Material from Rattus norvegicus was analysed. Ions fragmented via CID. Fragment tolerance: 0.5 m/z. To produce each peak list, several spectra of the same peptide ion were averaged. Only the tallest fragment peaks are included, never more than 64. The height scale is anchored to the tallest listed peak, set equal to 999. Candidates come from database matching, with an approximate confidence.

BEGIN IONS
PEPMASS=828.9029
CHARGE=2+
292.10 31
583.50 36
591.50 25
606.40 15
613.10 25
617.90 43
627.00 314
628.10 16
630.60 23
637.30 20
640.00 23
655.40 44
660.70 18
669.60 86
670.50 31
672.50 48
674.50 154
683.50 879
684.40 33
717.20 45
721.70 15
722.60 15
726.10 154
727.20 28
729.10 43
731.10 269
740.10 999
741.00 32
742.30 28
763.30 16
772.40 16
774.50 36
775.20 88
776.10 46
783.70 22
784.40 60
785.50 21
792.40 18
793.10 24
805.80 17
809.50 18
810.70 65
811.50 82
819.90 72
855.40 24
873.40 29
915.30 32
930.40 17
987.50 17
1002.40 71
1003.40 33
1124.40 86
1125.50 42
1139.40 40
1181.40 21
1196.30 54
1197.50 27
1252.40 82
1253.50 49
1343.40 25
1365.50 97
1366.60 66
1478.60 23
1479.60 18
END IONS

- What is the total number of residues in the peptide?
  It has 16 residues.

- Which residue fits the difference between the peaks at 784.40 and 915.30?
  Taking the difference yields 130.90, in agreement with methionine (M), residue mass 131.04.

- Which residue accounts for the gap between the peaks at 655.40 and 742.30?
  Gap 86.90: serine (S), residue mass 87.03.

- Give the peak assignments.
  292.10 y2 +IC[Carbamidomethyl], 784.40 y8, 915.30 y9 +M, 1002.40 y10 +S, 1139.40 y11 +H, 1196.30 y12 +G, 1343.40 y13 +F, 655.40 b6, 742.30 b7 +S, 873.40 b8 +M, 930.40 b9 +G, 1124.40 b11 +GH, 1181.40 b12 +G, 1252.40 b13 +A, 627.00 b13(2+), 1365.50 b14 +L, 683.50 b14(2+), 1478.60 b15 +I, 740.10 b15(2+), 855.40 b8-H2O, 674.50 b14-H2O(2+), 731.10 b15-H2O(2+), 819.90 prec-H2O(2+), 785.50 y8 13C, 1003.40 y10 13C, 1125.50 b11 13C, 1197.50 y12 13C, 1253.50 b13 13C, 1366.60 b14 13C, 1479.60 b15 13C

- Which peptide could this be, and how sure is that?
  ISIFGHSMGGHGALIC[Carbamidomethyl], secure, 99%

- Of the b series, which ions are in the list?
  b6, b7, b8, b9, b11, b12, b13, b14 and b15.

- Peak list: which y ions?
  y2, y8, y9, y10, y11, y12 and y13.